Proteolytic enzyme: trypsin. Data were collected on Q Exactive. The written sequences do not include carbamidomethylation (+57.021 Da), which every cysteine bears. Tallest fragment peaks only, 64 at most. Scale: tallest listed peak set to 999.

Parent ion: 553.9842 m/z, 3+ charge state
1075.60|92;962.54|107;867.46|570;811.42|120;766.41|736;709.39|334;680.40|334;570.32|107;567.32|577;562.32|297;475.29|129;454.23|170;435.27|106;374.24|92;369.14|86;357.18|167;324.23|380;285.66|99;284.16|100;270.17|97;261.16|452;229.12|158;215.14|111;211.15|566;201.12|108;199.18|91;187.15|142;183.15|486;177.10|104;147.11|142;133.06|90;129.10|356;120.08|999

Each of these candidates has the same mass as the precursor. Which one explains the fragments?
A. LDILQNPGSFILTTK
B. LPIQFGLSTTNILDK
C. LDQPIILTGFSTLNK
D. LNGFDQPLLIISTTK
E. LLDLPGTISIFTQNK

LDQPIILTGFSTLNK, listed as C. Looking at matched b and y ions, we get 2 for A, 3 for B, 13 for C, 1 for D and 2 for E.

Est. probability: 0.99
Interpreted peaks:
| m/z | ion |
|---|---|
| 120.08 | imm. F |
| 129.10 | y1-H2O |
| 147.11 | y1 |
| 183.15 | PI-CO internal |
| 187.15 | LT-CO internal |
| 201.12 | a2 |
| 211.15 | PI internal |
| 215.14 | LT internal |
| 229.12 | b2 |
| 261.16 | y2 |
| 324.23 | PII internal |
| 357.18 | b3 |
| 374.24 | y3 |
| 454.23 | b4 |
| 475.29 | y4 |
| 562.32 | y5 |
| 567.32 | b5 |
| 680.40 | b6 |
| 709.39 | y6 |
| 766.41 | y7 |
| 867.46 | y8 |